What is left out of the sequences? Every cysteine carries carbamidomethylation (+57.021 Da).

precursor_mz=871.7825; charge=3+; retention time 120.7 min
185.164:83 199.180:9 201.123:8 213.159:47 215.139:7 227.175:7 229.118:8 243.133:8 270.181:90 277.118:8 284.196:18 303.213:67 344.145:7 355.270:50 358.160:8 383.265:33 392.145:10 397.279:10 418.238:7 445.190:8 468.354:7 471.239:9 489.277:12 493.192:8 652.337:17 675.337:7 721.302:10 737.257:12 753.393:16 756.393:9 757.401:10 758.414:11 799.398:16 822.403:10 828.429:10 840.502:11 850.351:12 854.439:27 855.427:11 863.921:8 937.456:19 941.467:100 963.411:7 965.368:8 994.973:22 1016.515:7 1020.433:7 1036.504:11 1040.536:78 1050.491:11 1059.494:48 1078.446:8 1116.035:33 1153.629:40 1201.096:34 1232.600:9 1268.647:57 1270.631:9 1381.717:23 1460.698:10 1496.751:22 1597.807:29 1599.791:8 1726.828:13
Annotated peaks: 303.213 = y2 +KR, 418.238 = y3 +D, 489.277 = y4 +A, 652.337 = y5 +Y, 753.393 = y6 +T, 854.439 = y7 +T, 941.467 = y8 +S, 471.239 = y8 2+, 1040.536 = y9 +V, 1153.629 = y10 +I, 1268.647 = y11 +D, 1381.717 = y12 +I, 1496.751 = y13 +D, 1597.807 = y14 +T, 799.398 = y14 2+, 1726.828 = y15 +E, 863.921 = y15 2+, 937.456 = y16 2+ +F, 994.973 = y17 2+ +D, 1059.494 = y18 2+ +E, 1116.035 = y19 2+ +I, 1201.096 = y21 2+ +GL, 213.159 = b2 +LV, 270.181 = b3 +G, 383.265 = b4 +L, 1016.515 = b9, 1232.600 = b11 +TD, 1460.698 = b13 +ID, 855.427 = y15-NH3 2+, 1050.491 = y18-H2O 2+, 185.164 = a2, 355.270 = a4, 199.180 = internal LI-CO, 201.123 = internal DI-CO, 215.139 = internal IE-CO, 227.175 = internal LI, 229.118 = internal DI, 243.133 = internal IE, 277.118 = internal FE, 284.196 = internal GLI, 344.145 = internal DID, 358.160 = internal IED, 392.145 = internal EDF, 445.190 = internal TDID, 493.192 = internal DFET
Assignment: LVGLIEDFETDIDIVSTTYADKR (secure, 99%)
PTMs: none
Molecular formula: C116H185N27O41
Mass error: +1.4 ppm
Share of listed intensity explained: 87%
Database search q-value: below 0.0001
Protein: Uncharacterized protein (BATR1942_18080, A0ABM5M356)
Location: 167-189
Observed mass: 2612.326 Da
Residues the ladder does not order: L1-V2, K22-R23

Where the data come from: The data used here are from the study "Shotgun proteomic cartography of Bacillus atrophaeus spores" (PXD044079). The specimen is from Bacillus atrophaeus ATCC 9372. Experimental condition: strain: ATCC 9372; material: spores; extract: SDS-PAGE single band, trypsin digest. Protein digestion was performed with trypsin. The instrument used was Q Exactive HF.